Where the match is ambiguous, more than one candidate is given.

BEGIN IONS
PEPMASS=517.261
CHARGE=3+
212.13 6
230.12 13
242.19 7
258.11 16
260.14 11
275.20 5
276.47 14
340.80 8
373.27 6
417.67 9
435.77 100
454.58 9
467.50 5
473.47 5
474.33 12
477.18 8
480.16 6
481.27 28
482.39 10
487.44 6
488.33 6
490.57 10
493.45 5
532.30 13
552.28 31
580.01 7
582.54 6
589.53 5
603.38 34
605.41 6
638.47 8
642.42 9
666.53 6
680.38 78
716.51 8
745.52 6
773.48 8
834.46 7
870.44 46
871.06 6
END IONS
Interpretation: [Carbamidomethyl]-HTQGAQPGLADQAAK
Confidence: tentative
Not ruled out: H[Carbamidomethyl]TQGAQPGLADQAAK - speculative
The site of the modification is ambiguous.
Fragment assignments (best match): 532.30: y5 | 603.38: y6 | 716.51: y7 | 773.48: y8 | 870.44: y9 | 435.77: y9^2+ | 481.27: b4 | 552.28: b5 | 680.38: b6 | 340.80: b6^2+ | 834.46: b8 | 417.67: b8^2+ | 474.33: b9^2+ | 482.39: b4 isotope

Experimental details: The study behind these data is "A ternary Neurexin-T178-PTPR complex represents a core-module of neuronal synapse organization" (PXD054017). The study covers Mus musculus and Rattus norvegicus. Sample conditions: material: brain membrane fraction; treatment: affinity purification with anti-NRX1A; method: Orbitrap Elite, CID top10. Protease: trypsin. Low-resolution MS/MS; allow 0.5 m/z on fragment masses.